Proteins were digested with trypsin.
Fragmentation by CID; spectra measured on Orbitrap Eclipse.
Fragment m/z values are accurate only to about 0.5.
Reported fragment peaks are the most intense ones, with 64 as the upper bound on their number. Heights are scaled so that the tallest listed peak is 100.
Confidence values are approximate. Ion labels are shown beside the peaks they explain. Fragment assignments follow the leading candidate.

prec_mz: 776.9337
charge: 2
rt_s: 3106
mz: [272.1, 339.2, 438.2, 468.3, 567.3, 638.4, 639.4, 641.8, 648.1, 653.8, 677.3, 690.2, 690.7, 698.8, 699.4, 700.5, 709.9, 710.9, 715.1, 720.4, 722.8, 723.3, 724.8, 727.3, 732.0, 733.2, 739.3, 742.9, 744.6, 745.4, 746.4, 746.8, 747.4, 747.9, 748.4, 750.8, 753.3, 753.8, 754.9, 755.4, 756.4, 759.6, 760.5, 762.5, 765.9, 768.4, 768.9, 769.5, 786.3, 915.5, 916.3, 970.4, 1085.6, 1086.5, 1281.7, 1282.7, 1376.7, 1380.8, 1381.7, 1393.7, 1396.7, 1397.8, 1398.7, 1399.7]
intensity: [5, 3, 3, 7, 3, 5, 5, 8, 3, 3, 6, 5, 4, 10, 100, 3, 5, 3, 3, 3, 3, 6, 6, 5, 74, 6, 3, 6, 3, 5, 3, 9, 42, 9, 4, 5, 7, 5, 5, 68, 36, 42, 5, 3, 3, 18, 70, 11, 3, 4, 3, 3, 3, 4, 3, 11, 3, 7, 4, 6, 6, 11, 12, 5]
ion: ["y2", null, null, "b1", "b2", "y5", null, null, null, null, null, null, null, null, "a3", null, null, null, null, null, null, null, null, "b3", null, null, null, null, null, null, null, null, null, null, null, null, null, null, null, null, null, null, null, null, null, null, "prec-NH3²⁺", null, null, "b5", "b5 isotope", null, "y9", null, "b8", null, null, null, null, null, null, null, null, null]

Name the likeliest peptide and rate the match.
#1 [TMTpro]-YVC[Carbamidomethyl]STPLRPR (very high, 98%)

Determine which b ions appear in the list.
b1, b2, b3, b5 and b8.

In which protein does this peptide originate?
D-hydantoinase (KY5_6703, A0A291QJ36), residues 288 to 297.

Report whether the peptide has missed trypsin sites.
Zero.

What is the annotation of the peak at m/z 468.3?
m/z 468.3, ion b1, the first residue (Y), charge 1+.